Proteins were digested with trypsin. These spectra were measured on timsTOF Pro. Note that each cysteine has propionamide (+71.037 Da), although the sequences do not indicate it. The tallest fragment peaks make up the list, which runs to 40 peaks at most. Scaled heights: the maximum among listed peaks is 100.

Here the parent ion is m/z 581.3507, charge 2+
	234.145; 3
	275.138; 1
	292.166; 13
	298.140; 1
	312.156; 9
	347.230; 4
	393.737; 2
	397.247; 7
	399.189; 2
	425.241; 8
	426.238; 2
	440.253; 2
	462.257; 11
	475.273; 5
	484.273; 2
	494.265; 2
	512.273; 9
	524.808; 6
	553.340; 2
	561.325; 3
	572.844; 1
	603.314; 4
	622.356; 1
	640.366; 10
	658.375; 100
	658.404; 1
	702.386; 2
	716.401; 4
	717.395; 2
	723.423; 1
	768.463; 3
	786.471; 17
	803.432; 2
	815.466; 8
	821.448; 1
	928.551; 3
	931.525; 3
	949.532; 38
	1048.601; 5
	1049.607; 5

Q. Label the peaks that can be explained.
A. y2 at 234.145, y3 at 347.230, y4 at 462.257, y5 at 561.325, y6 at 658.375, y7 at 786.471, y7²⁺ at 393.737, y8 at 949.532, y8²⁺ at 475.273, y9 at 1048.601, y9²⁺ at 524.808, b7 at 815.466, b8 at 928.551, y6-H2O at 640.366, y7-H2O at 768.463, y8-H2O at 931.525, precursor-NH3²⁺ at 572.844, int. YK at 292.166, int. PVD at 312.156, int. PVDL at 425.241, int. KPVD at 440.253, int. PVDLS at 512.273, y9 isotope at 1049.607

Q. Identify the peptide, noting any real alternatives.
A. IVYKPVDLSK
How sure: high

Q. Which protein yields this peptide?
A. Microtubule-associated protein tau (MAPT, P10636), residues 625 to 634.

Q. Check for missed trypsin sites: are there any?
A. No missed sites.

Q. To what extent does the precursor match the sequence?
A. With a calculated m/z of 581.3475, the error comes to +5.5 ppm.

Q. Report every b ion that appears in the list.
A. b7 and b8.